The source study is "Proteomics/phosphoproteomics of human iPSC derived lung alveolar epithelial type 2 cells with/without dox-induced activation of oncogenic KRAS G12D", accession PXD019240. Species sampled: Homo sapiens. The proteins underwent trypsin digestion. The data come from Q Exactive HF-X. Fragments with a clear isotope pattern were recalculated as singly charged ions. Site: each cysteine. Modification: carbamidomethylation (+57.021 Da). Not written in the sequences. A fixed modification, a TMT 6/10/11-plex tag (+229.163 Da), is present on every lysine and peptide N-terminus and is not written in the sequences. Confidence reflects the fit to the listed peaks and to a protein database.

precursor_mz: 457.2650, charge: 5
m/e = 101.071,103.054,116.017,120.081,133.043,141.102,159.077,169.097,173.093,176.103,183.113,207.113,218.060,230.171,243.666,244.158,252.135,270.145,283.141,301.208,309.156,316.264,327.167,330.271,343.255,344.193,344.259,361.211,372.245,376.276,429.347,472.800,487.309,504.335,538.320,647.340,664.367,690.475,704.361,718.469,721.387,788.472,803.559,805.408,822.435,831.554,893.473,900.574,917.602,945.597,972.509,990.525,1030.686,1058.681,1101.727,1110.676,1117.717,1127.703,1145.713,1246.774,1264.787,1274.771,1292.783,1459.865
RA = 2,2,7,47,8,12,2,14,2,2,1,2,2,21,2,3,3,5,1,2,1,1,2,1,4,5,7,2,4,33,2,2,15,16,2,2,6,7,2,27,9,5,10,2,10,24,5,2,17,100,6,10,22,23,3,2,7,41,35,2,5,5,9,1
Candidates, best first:
1. MKLNISFPATGCQK, 99%
Modifications: only the fixed ones
Calculated mass: 2281.2895 Da
Mass error: -0.4 ppm
Cleavages seen: 13 of 13
Organism: Homo sapiens
Neutral mass: 2281.289 Da
Fragment ions:
101.07 imm Q
120.08 imm F
133.04 imm C(cam)
141.10 int PA-CO
159.08 int TG
169.10 int PA
173.09 int AT
218.06 int GC
230.17 whole tag
244.16 y2-NH3 2+
252.14 int PAT-H2O
270.15 int PAT
327.17 int PATG
361.21 b1
376.28 y1
487.31 y2-NH3
504.34 y2
647.34 y3-NH3
664.37 y3
690.48 a2
704.36 y4-NH3
718.47 b2
721.39 y4
803.56 a3
805.41 y5-NH3
822.44 y5
831.55 b3
893.47 y6
917.60 a4
945.60 b4
972.51 y7-H2O
990.53 y7
1030.69 a5
1058.68 b5
1117.72 a6
1127.70 b6-H2O
1145.71 b6
1264.79 a7
1274.77 b7-H2O
1292.78 b7